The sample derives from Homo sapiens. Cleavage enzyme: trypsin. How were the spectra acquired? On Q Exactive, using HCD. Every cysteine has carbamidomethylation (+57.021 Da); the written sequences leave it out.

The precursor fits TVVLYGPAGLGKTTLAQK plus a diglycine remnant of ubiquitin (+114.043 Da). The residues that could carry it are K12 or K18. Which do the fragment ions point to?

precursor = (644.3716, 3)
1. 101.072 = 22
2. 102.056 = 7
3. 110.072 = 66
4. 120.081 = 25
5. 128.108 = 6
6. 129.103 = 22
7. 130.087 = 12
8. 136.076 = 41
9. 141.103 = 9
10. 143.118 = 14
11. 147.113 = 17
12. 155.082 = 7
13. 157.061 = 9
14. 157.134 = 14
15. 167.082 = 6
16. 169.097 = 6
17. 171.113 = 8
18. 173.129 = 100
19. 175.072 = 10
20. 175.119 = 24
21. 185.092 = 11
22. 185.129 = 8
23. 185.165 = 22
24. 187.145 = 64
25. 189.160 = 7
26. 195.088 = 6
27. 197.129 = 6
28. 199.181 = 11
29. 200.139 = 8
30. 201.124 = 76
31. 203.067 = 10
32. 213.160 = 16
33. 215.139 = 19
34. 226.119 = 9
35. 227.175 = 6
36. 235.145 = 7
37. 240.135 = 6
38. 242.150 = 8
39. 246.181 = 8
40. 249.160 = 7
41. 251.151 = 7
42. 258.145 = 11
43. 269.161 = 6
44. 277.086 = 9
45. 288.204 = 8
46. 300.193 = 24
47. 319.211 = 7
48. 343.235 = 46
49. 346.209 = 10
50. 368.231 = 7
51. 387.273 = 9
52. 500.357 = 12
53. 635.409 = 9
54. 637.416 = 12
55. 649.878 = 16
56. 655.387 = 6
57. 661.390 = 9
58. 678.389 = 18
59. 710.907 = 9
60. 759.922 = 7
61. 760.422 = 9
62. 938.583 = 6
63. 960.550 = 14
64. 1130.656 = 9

Assigned site K12: TVVLYGPAGLGK(gg)TTLAQK. Compatible with y1 at 147.113, y3 at 346.209 and y6 at 661.390: K12. Not compatible: K18.

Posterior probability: 99%
Annotated peaks:
a2: 173.129
b2: 201.124
Imm-Y: 136.076
b3: 300.193
y1-H2O: 129.103
Imm-Q: 101.072
y13^2+: 678.389
y1: 147.113
y12^2+: 649.878
y8: 960.550
y1-NH3: 130.087
y2-NH3: 258.145
y3: 346.209
int GPA: 226.119
y10: 1130.656
y6: 661.390
y14^2+ iso1: 760.422
int AGL: 242.150
y14^2+: 759.922